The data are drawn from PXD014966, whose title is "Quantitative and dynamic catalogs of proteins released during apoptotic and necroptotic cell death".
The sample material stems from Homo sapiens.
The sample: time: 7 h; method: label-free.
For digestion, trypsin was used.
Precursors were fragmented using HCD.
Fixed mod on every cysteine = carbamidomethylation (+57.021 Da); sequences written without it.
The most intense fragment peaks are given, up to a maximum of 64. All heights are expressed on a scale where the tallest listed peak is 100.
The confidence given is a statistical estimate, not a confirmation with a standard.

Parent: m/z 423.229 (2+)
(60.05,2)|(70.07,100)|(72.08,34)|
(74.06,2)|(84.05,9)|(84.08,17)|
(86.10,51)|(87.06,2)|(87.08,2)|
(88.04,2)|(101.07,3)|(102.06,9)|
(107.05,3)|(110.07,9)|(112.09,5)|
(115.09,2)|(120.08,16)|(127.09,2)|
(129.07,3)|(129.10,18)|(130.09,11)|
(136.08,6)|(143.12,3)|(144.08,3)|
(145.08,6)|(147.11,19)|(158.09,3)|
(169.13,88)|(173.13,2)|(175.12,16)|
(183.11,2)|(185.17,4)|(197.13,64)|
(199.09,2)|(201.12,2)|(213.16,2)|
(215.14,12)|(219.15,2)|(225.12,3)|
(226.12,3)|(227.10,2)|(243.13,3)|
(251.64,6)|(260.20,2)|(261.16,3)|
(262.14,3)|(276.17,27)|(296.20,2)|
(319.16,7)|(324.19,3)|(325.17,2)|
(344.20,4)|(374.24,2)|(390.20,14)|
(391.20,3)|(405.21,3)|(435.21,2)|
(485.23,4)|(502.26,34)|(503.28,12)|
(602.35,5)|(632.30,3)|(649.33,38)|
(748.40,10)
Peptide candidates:
1. PVFPETR (confidence 99%)
Mods: none
Chemical formula: C39H60N10O11
Theoretical neutral mass: 844.4443 Da
Share of listed intensity explained: 65%
Backbone bonds with an ion: 6 of 6
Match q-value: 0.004
Residues the ladder does not order: none
Explained peaks:
(60.05,2) [?]|(70.07,100) [imm(P)]|(72.08,34) [imm(V)]|
(74.06,2) [imm(T)]|(84.05,9) [imm(E-H2O)]|(84.08,17) [?]|
(86.10,51) [?]|(87.06,2) [?]|(87.08,2) [?]|
(88.04,2) [?]|(101.07,3) [?]|(102.06,9) [imm(E)]|
(107.05,3) [?]|(110.07,9) [?]|(112.09,5) [imm(R-NH3)]|
(115.09,2) [?]|(120.08,16) [imm(F)]|(127.09,2) [?]|
(129.07,3) [?]|(129.10,18) [?]|(130.09,11) [?]|
(136.08,6) [?]|(143.12,3) [?]|(144.08,3) [?]|
(145.08,6) [?]|(147.11,19) [?]|(158.09,3) [y1-NH3]|
(169.13,88) [a2]|(173.13,2) [?]|(175.12,16) [y1]|
(183.11,2) [?]|(185.17,4) [?]|(197.13,64) [b2]|
(199.09,2) [?]|(201.12,2) [?]|(213.16,2) [?]|
(215.14,12) [?]|(219.15,2) [?]|(225.12,3) [?]|
(226.12,3) [?]|(227.10,2) [int PE]|(243.13,3) [?]|
(251.64,6) [y4++]|(260.20,2) [?]|(261.16,3) [?]|
(262.14,3) [?]|(276.17,27) [y2]|(296.20,2) [?]|
(319.16,7) [?]|(324.19,3) [?]|(325.17,2) [y5++]|
(344.20,4) [b3]|(374.24,2) [?]|(390.20,14) [?]|
(391.20,3) [?]|(405.21,3) [y3]|(435.21,2) [?]|
(485.23,4) [y4-NH3]|(502.26,34) [y4]|(503.28,12) [?]|
(602.35,5) [?]|(632.30,3) [y5-NH3]|(649.33,38) [y5]|
(748.40,10) [y6]